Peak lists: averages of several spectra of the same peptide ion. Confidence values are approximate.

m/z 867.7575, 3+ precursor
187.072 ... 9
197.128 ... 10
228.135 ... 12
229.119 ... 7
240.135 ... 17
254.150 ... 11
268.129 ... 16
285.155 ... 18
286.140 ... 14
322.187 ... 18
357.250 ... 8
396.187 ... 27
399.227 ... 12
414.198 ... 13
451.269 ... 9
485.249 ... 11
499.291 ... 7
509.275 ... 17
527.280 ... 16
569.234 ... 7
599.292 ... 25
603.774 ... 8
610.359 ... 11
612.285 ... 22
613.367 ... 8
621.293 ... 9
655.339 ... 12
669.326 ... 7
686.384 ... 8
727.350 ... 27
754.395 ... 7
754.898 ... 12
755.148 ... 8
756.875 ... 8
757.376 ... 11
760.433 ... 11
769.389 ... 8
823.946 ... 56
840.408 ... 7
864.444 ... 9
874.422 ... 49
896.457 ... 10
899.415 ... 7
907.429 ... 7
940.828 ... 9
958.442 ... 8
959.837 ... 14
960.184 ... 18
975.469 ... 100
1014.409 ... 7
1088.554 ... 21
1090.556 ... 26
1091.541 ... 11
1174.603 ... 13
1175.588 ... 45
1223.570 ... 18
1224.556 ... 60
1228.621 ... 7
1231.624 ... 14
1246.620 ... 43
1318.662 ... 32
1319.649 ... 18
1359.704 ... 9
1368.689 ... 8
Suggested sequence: EGVQIQNEN[Deamidated]QTLASITFQNYFR
ID confidence: weak
Other contenders: EGVQIQN[Deamidated]ENQTLASITFQNYFR (weak)
Fragment ions (first sequence): [(975.469, "y7"), (1224.556, "b11-H2O"), (874.422, "y6"), (1175.588, "y9"), (1246.620, "y10"), (396.187, "b4-H2O"), (727.350, "y5"), (599.292, "y4"), (1088.554, "y8"), (322.187, "y2"), (285.155, "internal-GVQ"), (509.275, "b5-H2O"), (527.280, "b5"), (268.129, "b3-H2O"), (286.140, "b3"), (414.198, "b4"), (655.339, "b6"), (228.135, "internal-VQ"), (485.249, "y3"), (1359.704, "y11"), (187.072, "b2"), (769.389, "b7"), (958.442, "y7-NH3"), (499.291, "a5"), (1228.621, "y10-H2O")]

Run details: Organism: Escherichia coli. Fragmentation = HCD.